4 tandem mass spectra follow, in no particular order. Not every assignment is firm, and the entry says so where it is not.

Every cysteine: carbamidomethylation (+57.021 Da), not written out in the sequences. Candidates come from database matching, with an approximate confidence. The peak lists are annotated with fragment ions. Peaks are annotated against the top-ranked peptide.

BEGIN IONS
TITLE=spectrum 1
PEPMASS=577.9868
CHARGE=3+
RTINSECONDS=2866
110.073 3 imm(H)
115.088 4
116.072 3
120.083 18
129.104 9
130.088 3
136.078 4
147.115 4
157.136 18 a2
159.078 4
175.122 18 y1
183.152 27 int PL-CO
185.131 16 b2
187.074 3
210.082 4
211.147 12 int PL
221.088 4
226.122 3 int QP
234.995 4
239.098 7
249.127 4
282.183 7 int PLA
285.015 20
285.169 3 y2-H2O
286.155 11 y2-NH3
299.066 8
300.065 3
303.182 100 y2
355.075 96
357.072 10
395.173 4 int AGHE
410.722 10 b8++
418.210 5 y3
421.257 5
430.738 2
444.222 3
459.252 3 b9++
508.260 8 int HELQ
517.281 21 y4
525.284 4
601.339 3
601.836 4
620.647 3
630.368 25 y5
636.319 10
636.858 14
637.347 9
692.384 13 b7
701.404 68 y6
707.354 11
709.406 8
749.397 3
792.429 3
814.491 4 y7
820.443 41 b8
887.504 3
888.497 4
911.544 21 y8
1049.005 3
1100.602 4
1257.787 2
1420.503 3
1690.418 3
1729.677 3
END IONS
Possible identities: {"LAAGHELQPLAIVDQR picked at isotope +1": "good, 90%"}

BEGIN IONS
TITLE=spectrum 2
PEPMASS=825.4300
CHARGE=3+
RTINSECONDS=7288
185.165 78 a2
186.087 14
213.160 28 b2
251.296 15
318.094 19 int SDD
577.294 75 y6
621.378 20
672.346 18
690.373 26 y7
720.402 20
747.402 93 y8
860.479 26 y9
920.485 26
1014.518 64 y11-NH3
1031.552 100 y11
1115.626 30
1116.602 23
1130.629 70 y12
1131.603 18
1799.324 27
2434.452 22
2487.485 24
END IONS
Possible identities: {"LVSDDLDSSLAN[Deamidated]LVGNLGIGNGTTK": "tentative, 45%", "LVSDDLDSSLANLVGNLGIGNGTTK picked at isotope +1": "tentative, 45%"}
A deamidated peptide is hard to tell from a heavier isotope of the unmodified one.

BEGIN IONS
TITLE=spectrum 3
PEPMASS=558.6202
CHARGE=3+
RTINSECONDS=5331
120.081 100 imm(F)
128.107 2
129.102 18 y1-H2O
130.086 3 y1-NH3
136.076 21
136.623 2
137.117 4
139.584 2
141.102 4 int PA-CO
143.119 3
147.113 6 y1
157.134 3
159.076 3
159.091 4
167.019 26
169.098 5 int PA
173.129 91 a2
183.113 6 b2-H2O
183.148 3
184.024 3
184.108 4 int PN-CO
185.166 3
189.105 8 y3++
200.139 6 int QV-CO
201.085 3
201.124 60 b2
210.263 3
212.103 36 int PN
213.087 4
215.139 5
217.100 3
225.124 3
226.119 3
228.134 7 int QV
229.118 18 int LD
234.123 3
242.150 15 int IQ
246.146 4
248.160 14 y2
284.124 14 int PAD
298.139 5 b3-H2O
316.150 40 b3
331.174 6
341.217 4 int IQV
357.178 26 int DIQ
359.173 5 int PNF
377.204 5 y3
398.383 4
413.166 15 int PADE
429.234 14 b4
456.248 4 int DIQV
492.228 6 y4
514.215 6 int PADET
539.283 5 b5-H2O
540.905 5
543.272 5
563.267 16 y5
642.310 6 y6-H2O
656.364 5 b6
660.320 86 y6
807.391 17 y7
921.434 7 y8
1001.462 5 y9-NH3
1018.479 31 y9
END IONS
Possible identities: {"SLDIQVPNFPADETK": "firm, 99%"}

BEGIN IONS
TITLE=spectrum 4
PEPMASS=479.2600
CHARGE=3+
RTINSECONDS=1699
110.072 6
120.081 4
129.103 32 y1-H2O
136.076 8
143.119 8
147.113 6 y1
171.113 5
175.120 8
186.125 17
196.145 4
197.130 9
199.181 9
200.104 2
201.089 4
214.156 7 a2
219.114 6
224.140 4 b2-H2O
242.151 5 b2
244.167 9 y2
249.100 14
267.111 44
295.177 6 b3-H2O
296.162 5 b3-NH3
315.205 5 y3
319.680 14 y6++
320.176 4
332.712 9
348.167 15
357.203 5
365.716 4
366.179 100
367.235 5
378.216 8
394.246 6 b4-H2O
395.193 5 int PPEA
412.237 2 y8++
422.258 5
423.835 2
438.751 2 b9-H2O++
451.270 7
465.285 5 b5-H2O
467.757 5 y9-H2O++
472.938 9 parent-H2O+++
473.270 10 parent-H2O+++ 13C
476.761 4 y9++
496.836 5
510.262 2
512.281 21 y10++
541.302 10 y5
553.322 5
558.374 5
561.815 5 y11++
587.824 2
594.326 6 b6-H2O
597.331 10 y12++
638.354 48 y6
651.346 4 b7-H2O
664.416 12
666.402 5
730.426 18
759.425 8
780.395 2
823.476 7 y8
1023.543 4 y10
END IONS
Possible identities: {"QLAVAEGKPPEAPK picked at isotope +1": "good, 90%"}

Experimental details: The biological material was derived from Homo sapiens. Proteolytic enzyme: trypsin. The fragmentation method was HCD.